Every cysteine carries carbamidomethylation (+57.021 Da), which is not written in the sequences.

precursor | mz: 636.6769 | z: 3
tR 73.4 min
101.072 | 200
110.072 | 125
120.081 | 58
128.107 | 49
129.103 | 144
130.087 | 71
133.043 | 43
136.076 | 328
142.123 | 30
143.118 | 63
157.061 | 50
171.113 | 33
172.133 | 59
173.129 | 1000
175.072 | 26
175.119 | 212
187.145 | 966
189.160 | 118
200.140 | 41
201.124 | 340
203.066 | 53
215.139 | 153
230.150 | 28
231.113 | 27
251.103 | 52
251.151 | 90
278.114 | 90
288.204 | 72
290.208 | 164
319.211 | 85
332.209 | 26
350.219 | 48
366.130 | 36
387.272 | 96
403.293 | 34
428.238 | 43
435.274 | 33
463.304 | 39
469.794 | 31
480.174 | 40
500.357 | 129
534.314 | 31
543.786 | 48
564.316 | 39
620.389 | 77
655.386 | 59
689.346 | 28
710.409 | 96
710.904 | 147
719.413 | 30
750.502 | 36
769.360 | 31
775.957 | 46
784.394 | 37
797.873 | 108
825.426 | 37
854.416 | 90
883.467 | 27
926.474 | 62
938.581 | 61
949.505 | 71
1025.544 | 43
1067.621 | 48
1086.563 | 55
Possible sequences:
1) TPK[+114.0429]GTQGVVTNFEIFR, 0.90
Molecular formula: C85H134N24O26 | Error: +9.8 ppm | From protein: Eukaryotic translation initiation factor 3 subunit B (EIF3B, P55884) | Order not fixed by the main ion series: T1-G7, N11-F12, I14-F15
Marked peaks: [(101.072, "immonium Q"), (120.081, "immonium F"), (171.113, "a2"), (175.119, "y1"), (435.274, "y3"), (564.316, "y4"), (784.394, "b7"), (825.426, "y6"), (883.467, "b8"), (926.474, "y7"), (1025.544, "y8")]

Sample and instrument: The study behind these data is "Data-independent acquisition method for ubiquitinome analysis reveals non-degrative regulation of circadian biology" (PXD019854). Species sampled: Homo sapiens. Sample conditions: strain: U2OS; material: cells; treatment: MG132 (proteasome inhibitor); dose: 10 µM; time: 4 h; medium: DMEM with 10% fetal bovine serum; extract: diGly (K-ε-GG) antibody enrichment; fraction: pool P2. Digestion protease: trypsin. Spectra were acquired by HCD fragmentation; the instrument was Q Exactive.